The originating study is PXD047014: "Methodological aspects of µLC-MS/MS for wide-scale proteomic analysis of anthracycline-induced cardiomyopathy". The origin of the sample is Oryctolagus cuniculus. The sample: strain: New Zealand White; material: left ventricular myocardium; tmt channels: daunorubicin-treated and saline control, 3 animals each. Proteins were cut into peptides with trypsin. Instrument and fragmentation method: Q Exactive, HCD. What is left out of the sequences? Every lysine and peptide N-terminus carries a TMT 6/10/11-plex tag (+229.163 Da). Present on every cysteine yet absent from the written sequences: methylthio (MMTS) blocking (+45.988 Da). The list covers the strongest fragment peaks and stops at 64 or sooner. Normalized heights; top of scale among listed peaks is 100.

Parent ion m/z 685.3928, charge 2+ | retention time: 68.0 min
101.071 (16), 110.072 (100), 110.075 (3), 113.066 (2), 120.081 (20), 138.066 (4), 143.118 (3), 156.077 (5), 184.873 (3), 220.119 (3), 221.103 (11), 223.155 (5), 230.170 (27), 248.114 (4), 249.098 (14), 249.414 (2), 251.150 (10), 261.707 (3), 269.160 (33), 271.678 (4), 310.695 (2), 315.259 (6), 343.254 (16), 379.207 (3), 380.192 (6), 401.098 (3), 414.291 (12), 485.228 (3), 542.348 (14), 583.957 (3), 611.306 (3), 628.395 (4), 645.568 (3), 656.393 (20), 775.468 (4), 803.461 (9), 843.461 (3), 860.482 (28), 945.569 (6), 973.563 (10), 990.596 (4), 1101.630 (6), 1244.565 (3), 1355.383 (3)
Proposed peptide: IAQNFGLQHL
Reliability: 0.99
Alternatives: n/a
Calculated mass: 1368.7717 Da
Mass error: -0.5 ppm
Intensity explained: 79%
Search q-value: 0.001
From protein: Adenylate kinase 4, mitochondrial (AK4, G1SYD2)
Position in protein: 25-34
Neutral mass: 1368.771 Da
Cleavage: one end was not made by the enzyme
Residues whose order the peaks leave open: H9-L10
Fragment assignments: 101.071 is imm. Q, 110.072 is imm. H, 120.081 is imm. F, 230.170 is whole tag, 251.150 is y2-H2O, 269.160 is y2, 315.259 is a1, 343.254 is b1, 379.207 is y3-H2O, 380.192 is y3-NH3, 414.291 is b2, 542.348 is b3, 628.395 is a4, 656.393 is b4, 775.468 is a5, 803.461 is b5, 843.461 is b6-NH3, 860.482 is b6, 945.569 is a7, 973.563 is b7, 1101.630 is b8